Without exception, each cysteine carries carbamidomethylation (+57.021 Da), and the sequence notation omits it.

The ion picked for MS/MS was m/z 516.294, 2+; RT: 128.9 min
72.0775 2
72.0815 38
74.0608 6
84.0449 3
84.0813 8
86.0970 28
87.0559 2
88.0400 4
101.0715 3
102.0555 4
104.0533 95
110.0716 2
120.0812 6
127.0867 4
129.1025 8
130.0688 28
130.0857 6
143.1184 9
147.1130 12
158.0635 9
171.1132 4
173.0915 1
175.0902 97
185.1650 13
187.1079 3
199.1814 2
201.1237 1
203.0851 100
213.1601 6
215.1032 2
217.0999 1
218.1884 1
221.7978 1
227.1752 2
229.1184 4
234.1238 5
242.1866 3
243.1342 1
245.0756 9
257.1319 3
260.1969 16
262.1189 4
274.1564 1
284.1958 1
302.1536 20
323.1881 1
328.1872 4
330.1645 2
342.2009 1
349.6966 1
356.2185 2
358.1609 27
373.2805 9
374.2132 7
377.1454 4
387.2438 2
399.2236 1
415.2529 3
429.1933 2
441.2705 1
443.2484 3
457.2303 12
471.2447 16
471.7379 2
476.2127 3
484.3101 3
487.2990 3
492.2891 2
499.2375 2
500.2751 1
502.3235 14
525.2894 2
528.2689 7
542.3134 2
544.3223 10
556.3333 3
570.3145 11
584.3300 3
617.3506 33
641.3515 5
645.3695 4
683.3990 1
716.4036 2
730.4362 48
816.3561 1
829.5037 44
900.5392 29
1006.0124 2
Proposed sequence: MAVIDELLK (prob. 0.99)
Modifications: none
Molecular formula: C46H82N10O14S
Calculated mass: 1030.5733 Da
Share of listed intensity explained: 81%
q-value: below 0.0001
Order taken from the database: none
Marked peaks: 72.08 (imm V) | 84.04 (imm E-H2O) | 84.08 (imm K-NH3) | 86.10 (imm L/I) | 88.04 (imm D) | 102.06 (imm E) | 104.05 (imm M) | 129.10 (y1-H2O) | 130.09 (y1-NH3) | 143.12 (int(AV-CO)) | 147.11 (y1) | 171.11 (int(AV)) | 175.09 (a2) | 185.17 (int(VI-CO)) | 199.18 (int(LL-CO)) | 201.12 (int(ID-CO)) | 203.09 (b2) | 213.16 (int(VI)) | 227.18 (int(LL)) | 229.12 (int(ID)) | 242.19 (y2-H2O) | 243.13 (int(EL)) | 245.08 (int(DE)) | 260.20 (y2) | 274.16 (a3) | 284.20 (int(AVI)) | 302.15 (b3) | 328.19 (int(VID)) | 356.22 (int(ELL)) | 358.16 (int(IDE)) | 373.28 (y3) | 399.22 (int(AVID)) | 415.25 (y7++) | 457.23 (int(VIDE)) | 471.24 (int(IDEL)) | 484.31 (y4-H2O) | 502.32 (y4) | 617.35 (y5) | 730.44 (y6) | 829.50 (y7) | 900.54 (y8)

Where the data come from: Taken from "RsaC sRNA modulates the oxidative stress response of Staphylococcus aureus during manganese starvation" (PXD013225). Sample origin: Staphylococcus aureus. Protein digestion was performed with trypsin.